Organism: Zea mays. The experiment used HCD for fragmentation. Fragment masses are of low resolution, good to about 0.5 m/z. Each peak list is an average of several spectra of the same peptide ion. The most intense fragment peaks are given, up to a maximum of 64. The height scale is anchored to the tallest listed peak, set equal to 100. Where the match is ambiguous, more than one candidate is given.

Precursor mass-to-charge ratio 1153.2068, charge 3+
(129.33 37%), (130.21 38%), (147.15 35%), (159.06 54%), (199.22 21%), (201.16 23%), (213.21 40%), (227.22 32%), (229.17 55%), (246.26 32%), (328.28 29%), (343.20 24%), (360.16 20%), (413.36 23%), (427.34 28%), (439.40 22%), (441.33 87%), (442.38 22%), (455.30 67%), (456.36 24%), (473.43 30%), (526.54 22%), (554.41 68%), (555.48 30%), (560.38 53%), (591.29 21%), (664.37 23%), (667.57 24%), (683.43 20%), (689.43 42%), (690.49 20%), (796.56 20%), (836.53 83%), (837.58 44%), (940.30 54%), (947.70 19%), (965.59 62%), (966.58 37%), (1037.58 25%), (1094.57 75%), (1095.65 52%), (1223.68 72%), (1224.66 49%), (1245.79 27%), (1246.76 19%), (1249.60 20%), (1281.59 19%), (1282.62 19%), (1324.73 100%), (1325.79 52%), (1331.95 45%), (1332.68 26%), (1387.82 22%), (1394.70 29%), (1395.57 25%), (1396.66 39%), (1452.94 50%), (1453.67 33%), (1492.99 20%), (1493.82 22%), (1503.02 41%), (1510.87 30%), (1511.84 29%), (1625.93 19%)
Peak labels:
147.15 → y1 +K
246.26 → y2 +V
473.43 → y4 +NI
560.38 → y5 +S
689.43 → y6 +E
836.53 → y7 +F
965.59 → y8 +E
1094.57 → y9 +E
1223.68 → y10 +E
1324.73 → y11 +T
1510.87 → y12 +W
1625.93 → y13 +D
1245.79 → y20^2
1331.95 → y22^2 +GD
1452.94 → y24^2 +LE
229.17 → b2 +LD
455.30 → b4 +IL
554.41 → b5 +V
667.57 → b6 +L
796.56 → b7 +E
201.16 → a2
427.34 → a4 or b8^2
159.06 → immonium W
555.48 → b5 iso1
690.49 → y6 iso1
837.58 → y7 iso1
966.58 → y8 iso1
1095.65 → y9 iso1
1224.66 → y10 iso1
1325.79 → y11 iso1
1511.84 → y12 iso1
Peptide call: LDILVLEGDFSKEEDEDWTEEEFESNIVK
Reliability: near certain, 99%
Other candidates: none close
Theoretical neutral mass: 3456.5984 Da | Bond coverage: 18 of 28 | Residues the ladder does not order: L1-D2, G8-D9, F10-E16, N26-I27